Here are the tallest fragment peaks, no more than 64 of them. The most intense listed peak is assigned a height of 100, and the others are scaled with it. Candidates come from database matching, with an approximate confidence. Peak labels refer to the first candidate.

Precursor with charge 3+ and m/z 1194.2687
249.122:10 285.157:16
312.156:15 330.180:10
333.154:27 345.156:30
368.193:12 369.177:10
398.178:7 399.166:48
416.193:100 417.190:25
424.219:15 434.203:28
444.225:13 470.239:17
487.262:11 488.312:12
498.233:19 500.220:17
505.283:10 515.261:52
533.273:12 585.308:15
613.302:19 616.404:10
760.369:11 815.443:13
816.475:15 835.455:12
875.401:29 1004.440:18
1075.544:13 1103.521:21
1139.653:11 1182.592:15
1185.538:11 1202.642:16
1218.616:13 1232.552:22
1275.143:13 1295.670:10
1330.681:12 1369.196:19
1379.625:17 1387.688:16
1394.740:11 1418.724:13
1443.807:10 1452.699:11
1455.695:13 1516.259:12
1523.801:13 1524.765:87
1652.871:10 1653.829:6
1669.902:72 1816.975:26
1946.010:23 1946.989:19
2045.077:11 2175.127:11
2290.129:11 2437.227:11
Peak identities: y4 = 488.312; y5 +K = 616.404; y7 +AE = 816.475; y12 = 1443.807; y14 +PE = 1669.902; y14^2 = 835.455; y15 +F = 1816.975; y16 +E = 1946.010; y17 +V = 2045.077; y20^2 +FDE = 1218.616; y21^2 +L = 1275.143; y23^2 +GM = 1369.196; y24^2 +V = 1418.724; y26^2 +PD = 1524.765; b3 +ANF = 333.154; b4 +T = 434.203; b5 +V = 533.273; y14-NH3 = 1652.871; y26-NH3^2 = 1516.259; b4-H2O = 416.193; b5-H2O = 515.261; b6-NH3 = 613.302; FT internal = 249.122; VPD internal = 312.156; PDVG internal = 369.177; PDVGM internal = 500.220
Proposed peptides:
#1 ANFTVPDVGMLFDEVEFPELQKEEAEKLVEK (99%)
Explained intensity: 53%
Bond coverage: 15 of 30
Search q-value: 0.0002
From protein: B30.2/SPRY domain-containing protein (DPMN_094977, A0A9D4R3C2)
Location: 646-676
Neutral mass: 3579.784 Da
Residues the ladder does not order: A1-F3, P6-D7, G9-M10, F12-E14, P18-E19, L20-E24, A25-E26, L28-K31

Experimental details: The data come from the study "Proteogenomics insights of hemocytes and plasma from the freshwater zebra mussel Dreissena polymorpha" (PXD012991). The sample analysed here came from Dreissena polymorpha. Enzyme: trypsin. Data were collected on Q Exactive.